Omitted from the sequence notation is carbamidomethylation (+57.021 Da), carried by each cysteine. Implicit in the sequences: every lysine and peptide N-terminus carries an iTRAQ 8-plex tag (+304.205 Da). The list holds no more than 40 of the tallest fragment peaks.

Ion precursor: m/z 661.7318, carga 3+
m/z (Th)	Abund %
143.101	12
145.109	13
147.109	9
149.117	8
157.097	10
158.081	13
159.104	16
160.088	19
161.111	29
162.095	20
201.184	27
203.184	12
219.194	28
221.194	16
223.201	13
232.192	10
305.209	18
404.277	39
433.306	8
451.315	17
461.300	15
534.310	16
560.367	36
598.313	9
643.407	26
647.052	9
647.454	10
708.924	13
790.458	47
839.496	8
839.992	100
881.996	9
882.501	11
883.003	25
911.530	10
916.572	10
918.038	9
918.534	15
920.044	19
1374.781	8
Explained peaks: 451.315 (y1) | 916.572 (y6) | 708.924 (y11++) | 790.458 (y12++) | 404.277 (b1) | 534.310 (b7++) | 433.306 (y1-H2O) | 305.209 (cleaved tag)
Candidate: VYSGTVRPATPVK, good, 90%
Modifications: only the fixed ones; Mass error: -1.9 ppm; Intensity explained: 23%; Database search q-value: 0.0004; Source protein: 116 kDa U5 small nuclear ribonucleoprotein component (PHATRDRAFT_45319, B7FX99); Protein's organism: Phaeodactylum tricornutum; Measured neutral mass: 1982.174 Da; Stretches of unproven order: S3-R7, P8-V12

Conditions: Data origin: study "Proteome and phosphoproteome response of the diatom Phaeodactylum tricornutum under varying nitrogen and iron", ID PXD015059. Taxonomy: Phaeodactylum tricornutum. Enzyme used for proteolysis: trypsin. Recorded on LTQ Orbitrap Velos.